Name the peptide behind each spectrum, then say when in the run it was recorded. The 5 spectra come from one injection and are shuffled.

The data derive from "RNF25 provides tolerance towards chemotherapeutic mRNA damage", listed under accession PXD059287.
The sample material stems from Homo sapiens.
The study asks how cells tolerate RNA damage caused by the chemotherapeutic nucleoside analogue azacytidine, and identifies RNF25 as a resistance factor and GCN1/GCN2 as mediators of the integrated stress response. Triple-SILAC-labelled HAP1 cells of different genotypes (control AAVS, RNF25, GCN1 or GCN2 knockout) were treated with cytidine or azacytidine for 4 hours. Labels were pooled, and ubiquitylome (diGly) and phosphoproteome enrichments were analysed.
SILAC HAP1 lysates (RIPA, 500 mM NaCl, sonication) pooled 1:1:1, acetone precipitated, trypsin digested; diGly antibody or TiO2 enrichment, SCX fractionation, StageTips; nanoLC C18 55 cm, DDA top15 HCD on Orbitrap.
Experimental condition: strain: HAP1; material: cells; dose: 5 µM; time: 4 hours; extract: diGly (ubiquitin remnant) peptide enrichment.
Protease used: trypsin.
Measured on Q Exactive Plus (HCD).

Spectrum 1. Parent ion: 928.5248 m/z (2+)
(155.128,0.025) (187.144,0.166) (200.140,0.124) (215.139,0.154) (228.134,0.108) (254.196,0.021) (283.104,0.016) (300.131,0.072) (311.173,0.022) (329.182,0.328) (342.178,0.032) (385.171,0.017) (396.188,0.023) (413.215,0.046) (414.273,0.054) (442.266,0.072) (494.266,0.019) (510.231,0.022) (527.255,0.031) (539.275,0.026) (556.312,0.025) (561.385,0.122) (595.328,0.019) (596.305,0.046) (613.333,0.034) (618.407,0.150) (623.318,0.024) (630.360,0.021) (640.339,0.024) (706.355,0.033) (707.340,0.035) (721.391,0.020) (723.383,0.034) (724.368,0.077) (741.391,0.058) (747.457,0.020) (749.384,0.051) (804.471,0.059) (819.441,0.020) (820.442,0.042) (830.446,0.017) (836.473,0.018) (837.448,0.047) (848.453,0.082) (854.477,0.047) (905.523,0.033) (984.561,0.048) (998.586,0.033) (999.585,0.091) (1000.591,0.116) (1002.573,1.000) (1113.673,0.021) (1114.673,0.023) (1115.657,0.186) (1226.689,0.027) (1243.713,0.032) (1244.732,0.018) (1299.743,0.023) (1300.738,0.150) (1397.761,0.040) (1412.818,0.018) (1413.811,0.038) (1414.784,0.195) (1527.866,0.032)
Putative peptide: TLNINGQIPTGEGPPLVK(+8.01)
Confidence: 99%
What each peak is: 155.128 is y1 | 254.196 is y2 | 561.385 is y5 | 618.407 is y6 | 747.457 is y7 | 804.471 is y8 | 905.523 is y9 | 1002.573 is y10 | 1115.657 is y11 | 1243.713 is y12 | 1300.738 is y13 | 1414.784 is y14 | 1527.866 is y15 | 215.139 is b2 | 329.182 is b3 | 442.266 is b4 | 556.312 is b5 | 613.333 is b6 | 741.391 is b7 | 854.477 is b8 | 984.561 is y10-H2O | 1226.689 is y12-NH3 | 1397.761 is y14-NH3 | 311.173 is b3-H2O | 595.328 is b6-H2O | 596.305 is b6-NH3 | 723.383 is b7-H2O | 724.368 is b7-NH3 | 836.473 is b8-H2O | 837.448 is b8-NH3 | 187.144 is a2 | 414.273 is a4 | 200.140 is internal LN-CO | 228.134 is internal LN | 300.131 is internal NGQ | 342.178 is internal NIN | 385.171 is internal PTGE | 413.215 is internal INGQ
Recorded at 59.3 min

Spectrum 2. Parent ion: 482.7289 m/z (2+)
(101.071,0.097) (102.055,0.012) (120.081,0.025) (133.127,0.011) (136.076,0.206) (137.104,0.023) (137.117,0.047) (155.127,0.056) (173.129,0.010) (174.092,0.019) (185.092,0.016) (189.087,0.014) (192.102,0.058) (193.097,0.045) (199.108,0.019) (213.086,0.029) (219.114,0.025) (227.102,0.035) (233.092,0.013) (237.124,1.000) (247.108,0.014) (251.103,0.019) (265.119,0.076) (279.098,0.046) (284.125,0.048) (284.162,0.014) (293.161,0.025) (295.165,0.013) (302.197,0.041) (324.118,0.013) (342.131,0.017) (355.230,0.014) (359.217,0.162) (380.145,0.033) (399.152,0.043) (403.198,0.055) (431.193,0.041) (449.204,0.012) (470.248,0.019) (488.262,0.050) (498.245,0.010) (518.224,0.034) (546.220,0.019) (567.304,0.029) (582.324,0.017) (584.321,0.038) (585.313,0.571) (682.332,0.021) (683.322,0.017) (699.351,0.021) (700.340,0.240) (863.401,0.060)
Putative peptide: TYDPEGFK(+8.01)
Confidence: 99%
What each peak is: 155.127 is y1 | 302.197 is y2 | 359.217 is y3 | 488.262 is y4 | 585.313 is y5 | 293.161 is y5++ | 700.340 is y6 | 863.401 is y7 | 265.119 is b2 | 380.145 is b3 | 137.117 is y1-H2O | 470.248 is y4-H2O | 567.304 is y5-H2O | 682.332 is y6-H2O | 683.322 is y6-NH3 | 247.108 is b2-H2O | 237.124 is a2 | 185.092 is internal DP-CO | 199.108 is internal PE-CO | 213.086 is internal DP | 227.102 is internal PE | 251.103 is internal YD-CO | 279.098 is internal YD | 284.125 is internal PEG | 324.118 is internal DPE-H2O | 342.131 is internal DPE | 399.152 is internal DPEG | 431.193 is internal PEGF | 102.055 is Imm-E | 120.081 is Imm-F | 136.076 is Imm-Y
Recorded at 33.2 min

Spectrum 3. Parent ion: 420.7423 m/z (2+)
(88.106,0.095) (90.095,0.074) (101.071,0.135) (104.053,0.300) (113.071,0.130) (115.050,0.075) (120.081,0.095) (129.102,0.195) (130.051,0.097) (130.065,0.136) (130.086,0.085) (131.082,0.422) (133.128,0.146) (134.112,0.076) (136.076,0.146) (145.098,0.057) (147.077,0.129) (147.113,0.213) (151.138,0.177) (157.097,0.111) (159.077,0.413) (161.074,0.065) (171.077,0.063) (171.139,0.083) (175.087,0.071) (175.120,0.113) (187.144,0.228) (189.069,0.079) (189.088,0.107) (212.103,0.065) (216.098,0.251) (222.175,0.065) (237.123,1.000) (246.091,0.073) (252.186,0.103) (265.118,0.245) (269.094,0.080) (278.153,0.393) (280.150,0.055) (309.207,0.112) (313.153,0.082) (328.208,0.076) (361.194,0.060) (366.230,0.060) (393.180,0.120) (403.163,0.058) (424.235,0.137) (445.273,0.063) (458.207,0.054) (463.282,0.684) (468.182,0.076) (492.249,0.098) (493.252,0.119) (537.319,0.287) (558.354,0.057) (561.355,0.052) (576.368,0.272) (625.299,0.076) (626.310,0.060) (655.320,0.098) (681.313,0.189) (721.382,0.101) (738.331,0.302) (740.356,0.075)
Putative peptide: TYIPNTK(+4.03)
Confidence: 99%
What each peak is: 151.138 is y1 | 252.186 is y2 | 366.230 is y3 | 463.282 is y4 | 576.368 is y5 | 265.118 is b2 | 133.128 is y1-H2O | 134.112 is y1-NH3 | 445.273 is y4-H2O | 558.354 is y5-H2O | 237.123 is a2 | 313.153 is internal PNT | 136.076 is Imm-Y
Recorded at 26.9 min

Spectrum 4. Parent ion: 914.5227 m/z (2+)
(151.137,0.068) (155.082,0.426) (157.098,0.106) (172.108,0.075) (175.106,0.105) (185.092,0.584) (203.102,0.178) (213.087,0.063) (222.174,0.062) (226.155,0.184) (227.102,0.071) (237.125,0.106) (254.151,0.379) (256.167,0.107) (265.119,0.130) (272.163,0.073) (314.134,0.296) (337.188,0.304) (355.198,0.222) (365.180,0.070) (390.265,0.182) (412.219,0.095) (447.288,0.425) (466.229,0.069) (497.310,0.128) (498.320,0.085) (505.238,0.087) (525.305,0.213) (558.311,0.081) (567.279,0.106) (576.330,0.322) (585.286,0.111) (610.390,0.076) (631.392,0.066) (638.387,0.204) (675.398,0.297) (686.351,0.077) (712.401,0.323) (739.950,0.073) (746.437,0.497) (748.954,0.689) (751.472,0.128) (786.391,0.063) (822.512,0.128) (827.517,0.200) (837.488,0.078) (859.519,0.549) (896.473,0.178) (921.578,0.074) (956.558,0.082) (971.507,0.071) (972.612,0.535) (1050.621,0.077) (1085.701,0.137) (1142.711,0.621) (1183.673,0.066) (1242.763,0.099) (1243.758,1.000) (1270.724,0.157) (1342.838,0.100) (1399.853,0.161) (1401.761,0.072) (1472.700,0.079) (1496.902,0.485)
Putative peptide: TTEPGVTGLLLAVEGPAAK(+4.03)
Confidence: 99%
What each peak is: 151.137 is y1 | 222.174 is y2 | 390.265 is y4 | 447.288 is y5 | 576.330 is y6 | 675.398 is y7 | 746.437 is y8 | 859.519 is y9 | 972.612 is y10 | 1142.711 is y12 | 1243.758 is y13 | 1342.838 is y14 | 1399.853 is y15 | 1496.902 is y16 | 748.954 is y16++ | 203.102 is b2 | 585.286 is b6 | 739.950 is y16-H2O++ | 185.092 is b2-H2O | 314.134 is b3-H2O | 567.279 is b6-H2O | 175.106 is a2 | 155.082 is internal PG | 157.098 is internal GV | 227.102 is internal EP | 254.151 is internal PGV | 272.163 is internal TGL | 355.198 is internal PGVT | 412.219 is internal PGVTG | 525.305 is internal PGVTGL
Recorded at 75.9 min

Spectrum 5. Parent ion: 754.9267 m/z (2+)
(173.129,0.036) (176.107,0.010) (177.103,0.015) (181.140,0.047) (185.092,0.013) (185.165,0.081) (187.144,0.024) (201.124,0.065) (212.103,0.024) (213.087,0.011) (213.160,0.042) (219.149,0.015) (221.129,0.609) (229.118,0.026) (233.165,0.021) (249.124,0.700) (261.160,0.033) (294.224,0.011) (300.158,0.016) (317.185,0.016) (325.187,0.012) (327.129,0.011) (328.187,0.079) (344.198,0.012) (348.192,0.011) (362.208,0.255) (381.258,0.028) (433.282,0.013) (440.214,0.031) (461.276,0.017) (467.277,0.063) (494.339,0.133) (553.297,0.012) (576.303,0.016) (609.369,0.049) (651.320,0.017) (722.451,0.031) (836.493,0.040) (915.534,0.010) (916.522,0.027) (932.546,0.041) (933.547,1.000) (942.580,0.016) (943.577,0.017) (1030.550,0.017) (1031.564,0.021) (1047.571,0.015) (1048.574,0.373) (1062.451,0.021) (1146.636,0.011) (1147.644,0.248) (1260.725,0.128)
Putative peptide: TFLVDPNLDLSIR(+6.02)
Confidence: 99%
What each peak is: 181.140 is y1 | 294.224 is y2 | 381.258 is y3 | 494.339 is y4 | 609.369 is y5 | 722.451 is y6 | 836.493 is y7 | 933.547 is y8 | 467.277 is y8++ | 1048.574 is y9 | 1147.644 is y10 | 1260.725 is y11 | 249.124 is b2 | 362.208 is b3 | 461.276 is b4 | 576.303 is b5 | 915.534 is y8-H2O | 916.522 is y8-NH3 | 344.198 is b3-H2O | 221.129 is a2 | 433.282 is a4 | 173.129 is internal LS-CO | 185.092 is internal DP-CO | 185.165 is internal LV-CO | 201.124 is internal LS | 212.103 is internal PN | 213.087 is internal DP | 213.160 is internal LV | 229.118 is internal LD | 233.165 is internal FL-CO | 261.160 is internal FL | 325.187 is internal PNL | 327.129 is internal DPN | 328.187 is internal LVD | 440.214 is internal DPNL | 553.297 is internal PNLDL
Recorded at 73.9 min